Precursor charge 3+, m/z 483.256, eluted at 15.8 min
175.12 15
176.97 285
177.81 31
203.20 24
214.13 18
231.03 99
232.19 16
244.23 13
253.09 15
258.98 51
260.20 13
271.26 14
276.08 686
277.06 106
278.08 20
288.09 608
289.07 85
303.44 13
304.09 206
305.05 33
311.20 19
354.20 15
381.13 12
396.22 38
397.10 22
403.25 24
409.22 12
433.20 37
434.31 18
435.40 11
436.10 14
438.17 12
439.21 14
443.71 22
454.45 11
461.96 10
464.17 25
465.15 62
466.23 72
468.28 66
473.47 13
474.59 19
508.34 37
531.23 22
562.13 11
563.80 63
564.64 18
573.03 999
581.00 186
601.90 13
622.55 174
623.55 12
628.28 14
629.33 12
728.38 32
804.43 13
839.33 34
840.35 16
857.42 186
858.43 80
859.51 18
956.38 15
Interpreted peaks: 176.97 (a1+) | 276.08 (a2+) | 288.09 (y2+) | 304.09 (b2+) | 403.25 (y3+) | 433.20 (b3+) | 443.71 (y7++) | 508.34 (y8++) | 531.23 (y4+) | 563.80 (y9-H2O++) | 573.03 (y9++) | 581.00 (b9++) | 622.55 (y10++)
Sequences that fit: {"[+57.0215]-FVEEQNLKDLR": 0.85, "none of these": 0.15}
Elemental formula: C63H102N18O21 | Bonds covered: 7 of 10 | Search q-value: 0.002 | Source protein: 6-phosphofructo-2-kinase/fructose-2, 6-biphosphatase 3 splice variant 2 (Pfkfb3, A7UAK5) | Position in protein: 285-295 | Species: Mus musculus | Residues the ladder does not order: Q5-L7, L10-R11

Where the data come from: The analysed material came from Mus musculus. Enzyme used for proteolysis: trypsin. MS instrument: LTQ Orbitrap | fragmentation: CID. Fragments were measured at unit resolution, so match them within 0.5 m/z.